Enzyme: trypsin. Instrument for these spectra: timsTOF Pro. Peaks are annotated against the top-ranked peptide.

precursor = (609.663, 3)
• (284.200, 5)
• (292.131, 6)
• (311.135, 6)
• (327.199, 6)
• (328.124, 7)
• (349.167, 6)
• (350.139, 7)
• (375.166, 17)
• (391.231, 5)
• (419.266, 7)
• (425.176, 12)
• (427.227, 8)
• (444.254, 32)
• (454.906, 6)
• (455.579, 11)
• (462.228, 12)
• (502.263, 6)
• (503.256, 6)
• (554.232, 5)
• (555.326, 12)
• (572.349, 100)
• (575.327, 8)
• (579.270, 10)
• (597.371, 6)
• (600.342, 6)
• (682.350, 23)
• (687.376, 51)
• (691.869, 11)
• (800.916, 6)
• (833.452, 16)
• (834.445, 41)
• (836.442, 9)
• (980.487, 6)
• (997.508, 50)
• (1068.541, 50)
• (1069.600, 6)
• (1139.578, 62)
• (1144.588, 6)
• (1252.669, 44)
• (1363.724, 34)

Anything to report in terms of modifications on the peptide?
No, none to report.

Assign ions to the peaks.
444.254: y4
572.349: y5
687.376: y6
834.445: y7
997.508: y8
1068.541: y9
1139.578: y10
1252.669: y11
800.916: y14^2
284.200: b3
575.327: b5
427.227: y4-NH3
555.326: y5-NH3
980.487: y8-NH3
1363.724: y12-NH3
682.350: y12-NH3^2
311.135: internal-YF

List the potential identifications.
LLGYQLAAYFDKPTAR (99%)

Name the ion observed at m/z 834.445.
It is y7 at m/z 834.445: the last 7 residues (FDKPTAR), charge 1+.

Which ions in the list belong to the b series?
b3 and b5.